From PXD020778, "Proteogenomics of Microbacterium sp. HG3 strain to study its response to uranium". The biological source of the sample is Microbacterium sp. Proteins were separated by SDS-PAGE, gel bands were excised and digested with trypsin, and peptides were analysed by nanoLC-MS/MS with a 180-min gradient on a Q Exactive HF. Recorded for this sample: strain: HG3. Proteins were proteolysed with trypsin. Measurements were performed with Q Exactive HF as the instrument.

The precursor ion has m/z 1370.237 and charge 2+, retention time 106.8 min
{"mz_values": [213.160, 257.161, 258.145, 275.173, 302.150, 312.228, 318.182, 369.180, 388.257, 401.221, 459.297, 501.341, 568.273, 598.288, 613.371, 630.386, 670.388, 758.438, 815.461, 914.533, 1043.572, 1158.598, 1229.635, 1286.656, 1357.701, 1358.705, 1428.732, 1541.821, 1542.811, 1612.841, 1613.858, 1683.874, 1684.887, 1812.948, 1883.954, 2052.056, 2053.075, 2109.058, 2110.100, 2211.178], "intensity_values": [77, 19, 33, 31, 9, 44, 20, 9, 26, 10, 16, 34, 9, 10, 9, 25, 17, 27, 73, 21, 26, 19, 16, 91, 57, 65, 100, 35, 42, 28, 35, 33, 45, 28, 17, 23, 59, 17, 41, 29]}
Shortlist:
#1 VIVFATGPAAEAAIAAGADEVGGAELIQK (99%)
Modified residues: none
Molecular formula: C122H199N31O40
Share of listed intensity explained: 88%
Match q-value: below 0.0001
From protein: 50S ribosomal protein L1 (rplA, A0ACD4B4H9)
Protein positions: 75-103
Observed mass: 2738.459 Da
Explained peaks:
y15: 1428.732
y13: 1286.656
b2: 213.160
y8: 815.461
y14 13C: 1358.705
y14: 1357.701
y18 13C: 1684.887
b3: 312.228
y16 13C: 1542.811
b24: 2110.100
y16: 1541.821
y4: 501.341
y18: 1683.874
y2-NH3: 258.145
y2: 275.173
y17: 1612.841
y19: 1812.948
y7: 758.438
y3: 388.257
y10: 1043.572
y5: 630.386
y22: 2052.056
y9: 914.533
int(VFA): 318.182
y11: 1158.598
y2-H2O: 257.161
y23: 2109.058
y20: 1883.954
b7-H2O: 670.388
b4: 459.297
y12: 1229.635
int(PAAE): 369.180
b6-H2O: 613.371